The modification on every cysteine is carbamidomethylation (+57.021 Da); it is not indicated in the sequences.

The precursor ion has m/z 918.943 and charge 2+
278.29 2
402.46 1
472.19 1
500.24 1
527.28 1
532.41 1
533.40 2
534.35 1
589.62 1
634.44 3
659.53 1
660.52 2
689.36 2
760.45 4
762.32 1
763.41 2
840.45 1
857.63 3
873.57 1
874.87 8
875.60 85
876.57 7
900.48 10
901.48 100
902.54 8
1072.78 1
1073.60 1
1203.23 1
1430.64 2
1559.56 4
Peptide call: DAGFQALEEQNQVEPR[Label:13C(6)], leaning
Observed mass: 1835.871 Da
Annotated peaks: 278.29 [y2], 634.44 [y5], 1430.64 [b13], 1559.56 [b14]

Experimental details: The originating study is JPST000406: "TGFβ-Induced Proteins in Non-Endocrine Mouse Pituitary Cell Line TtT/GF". This one is from Mus musculus. Sample details: strain: TtT/GF; material: cultured cells; silac mix: vehicle (light) and TGFβ (heavy); fraction: fraction 1. Digestion of the proteins employed trypsin. Instrument of acquisition: LTQ Orbitrap. Expect fragment mass errors of up to 0.5 m/z.